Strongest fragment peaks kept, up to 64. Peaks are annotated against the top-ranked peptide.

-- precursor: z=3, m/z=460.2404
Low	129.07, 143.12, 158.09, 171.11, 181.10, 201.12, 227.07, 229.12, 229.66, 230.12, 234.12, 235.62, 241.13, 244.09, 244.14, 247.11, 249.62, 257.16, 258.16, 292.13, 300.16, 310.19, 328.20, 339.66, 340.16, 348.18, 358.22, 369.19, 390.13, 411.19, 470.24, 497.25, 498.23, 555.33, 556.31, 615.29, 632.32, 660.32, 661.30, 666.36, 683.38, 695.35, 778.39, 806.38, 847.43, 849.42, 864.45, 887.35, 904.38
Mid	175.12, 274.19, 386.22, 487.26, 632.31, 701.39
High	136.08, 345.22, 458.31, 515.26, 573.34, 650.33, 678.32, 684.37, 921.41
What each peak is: immonium Y at 136.08 | int. AV-CO at 143.12 | y1-NH3 at 158.09 | int. AV at 171.11 | y1 at 175.12 | int. DI-CO at 201.12 | int. DI at 229.12 | y4^2+ at 229.66 | b2-NH3 at 241.13 | int. QD at 244.09 | b4-NH3^2+ at 249.62 | y2-NH3 at 257.16 | b2 at 258.16 | y2 at 274.19 | int. YQ at 292.13 | int. DIA at 300.16 | y3-NH3 at 328.20 | b5^2+ at 339.66 | y3 at 345.22 | a3 at 358.22 | b3-NH3 at 369.19 | b3 at 386.22 | y4 at 458.31 | a4 at 487.26 | b4-NH3 at 498.23 | b4 at 515.26 | y5-H2O at 555.33 | y5-NH3 at 556.31 | y5 at 573.34 | a5 at 650.33 | b5-H2O at 660.32 | b5 at 678.32 | y6-H2O at 683.38 | y6-NH3 at 684.37 | y6 at 701.39 | a6 at 778.39 | b6 at 806.38 | y7-NH3 at 847.43 | y7 at 864.45 | b7-NH3 at 904.38 | b7 at 921.41
Sequence: TRQEYQDIAVR
Confidence: confident, 99%
Other candidates: -
Modified residues: none; Theoretical neutral mass: 1377.7001 Da; Bonds covered: 9 of 10; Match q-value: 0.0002; Neutral mass: 1377.699 Da; Order not fixed by the main ion series: T1-R2

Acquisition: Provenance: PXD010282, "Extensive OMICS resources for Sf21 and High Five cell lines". Species in the dataset: Spodoptera frugiperda and Trichoplusia ni. The digest was prepared with trypsin. Note that fragments of known charge are reported as if singly charged.